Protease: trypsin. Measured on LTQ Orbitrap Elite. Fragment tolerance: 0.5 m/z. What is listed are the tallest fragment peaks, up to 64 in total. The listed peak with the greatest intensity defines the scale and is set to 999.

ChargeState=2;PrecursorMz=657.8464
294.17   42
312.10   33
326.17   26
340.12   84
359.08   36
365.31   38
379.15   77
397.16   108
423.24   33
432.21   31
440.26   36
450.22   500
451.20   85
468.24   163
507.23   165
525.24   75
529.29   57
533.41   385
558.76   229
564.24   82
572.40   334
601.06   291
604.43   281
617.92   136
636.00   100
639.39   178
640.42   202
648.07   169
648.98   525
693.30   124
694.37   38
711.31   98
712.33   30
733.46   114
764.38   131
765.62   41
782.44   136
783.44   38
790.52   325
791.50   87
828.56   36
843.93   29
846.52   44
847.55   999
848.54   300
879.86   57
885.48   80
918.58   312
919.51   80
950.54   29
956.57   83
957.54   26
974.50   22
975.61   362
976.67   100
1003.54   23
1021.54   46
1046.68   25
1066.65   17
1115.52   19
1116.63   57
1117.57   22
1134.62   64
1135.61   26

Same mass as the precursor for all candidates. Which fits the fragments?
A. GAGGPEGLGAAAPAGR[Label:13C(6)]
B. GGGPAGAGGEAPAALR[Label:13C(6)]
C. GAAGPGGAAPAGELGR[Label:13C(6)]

Answer B: GGGPAGAGGEAPAALR[Label:13C(6)]. b and y ions with a match: 5 for A, 22 for B and 6 for C.

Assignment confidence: 0.99
Assignments: 847.55 y9; 648.98 parent-H2O(2+); 450.22 b7-H2O; 533.41 y5; 975.61 y11; 572.40 y13(2+); 790.52 y8; 918.58 y10; 848.54 y9 isotope; 601.06 y14(2+); 604.43 y6; 507.23 b8-H2O; 468.24 b7; 782.44 b11; 764.38 b11-H2O; 693.30 b10-H2O; 733.46 y7; 397.16 b6; 976.67 y11 isotope; 711.31 b10; 791.50 y8 isotope; 451.20 b7-H2O isotope; 340.12 b5; 564.24 b9-H2O; 919.51 y10 isotope; 379.15 b6-H2O; 525.24 b8; 1134.62 b15; 1116.63 b15-H2O; 1021.54 b14; 294.17 y2; 783.44 b11 isotope; 365.31 y3; 440.26 a7; 712.33 b10 isotope; 950.54 b13; 1135.61 b15 isotope; 1046.68 y12; 1003.54 b14-H2O; 1117.57 b15-H2O isotope